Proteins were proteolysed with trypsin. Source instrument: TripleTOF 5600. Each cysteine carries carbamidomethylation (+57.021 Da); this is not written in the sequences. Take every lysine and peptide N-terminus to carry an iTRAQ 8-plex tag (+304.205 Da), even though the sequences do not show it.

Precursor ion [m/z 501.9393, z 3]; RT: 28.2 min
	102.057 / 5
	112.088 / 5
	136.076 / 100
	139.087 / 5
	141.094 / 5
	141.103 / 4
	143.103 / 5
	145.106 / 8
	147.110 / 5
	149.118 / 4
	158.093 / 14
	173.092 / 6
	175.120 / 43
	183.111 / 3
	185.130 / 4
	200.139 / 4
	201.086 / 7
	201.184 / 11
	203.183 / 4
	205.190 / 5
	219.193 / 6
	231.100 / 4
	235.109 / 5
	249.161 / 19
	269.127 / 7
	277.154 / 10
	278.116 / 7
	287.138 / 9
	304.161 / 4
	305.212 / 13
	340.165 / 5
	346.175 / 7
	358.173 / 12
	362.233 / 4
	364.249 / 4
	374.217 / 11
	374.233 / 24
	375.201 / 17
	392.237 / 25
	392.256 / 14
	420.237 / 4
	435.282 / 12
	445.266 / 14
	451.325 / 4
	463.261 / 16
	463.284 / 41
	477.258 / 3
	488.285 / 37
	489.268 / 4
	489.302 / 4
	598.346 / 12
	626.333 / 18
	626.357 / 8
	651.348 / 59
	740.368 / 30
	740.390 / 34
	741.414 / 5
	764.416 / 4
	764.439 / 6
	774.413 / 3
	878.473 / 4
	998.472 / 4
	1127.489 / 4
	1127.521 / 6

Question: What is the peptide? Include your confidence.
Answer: SAYNIYIAER
How sure: 99%
Other candidates: none close

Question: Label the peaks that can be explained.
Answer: 175.120: y1 | 304.161: y2 | 375.201: y3 | 488.285: y4 | 651.348: y5 | 764.439: y6 | 878.473: y7 | 463.284: b2 | 740.390: b4 | 158.093: y1-NH3 | 287.138: y2-NH3 | 358.173: y3-NH3 | 364.249: a1 | 598.346: a3 | 173.092: int(AE-CO) | 185.130: int(IA) | 201.086: int(AE) | 235.109: int(AY) | 249.161: int(IY-CO) | 277.154: int(IY) | 278.116: int(YN) | 102.057: imm. E | 112.088: imm. R-NH3 | 136.076: imm. Y | 305.212: cleaved tag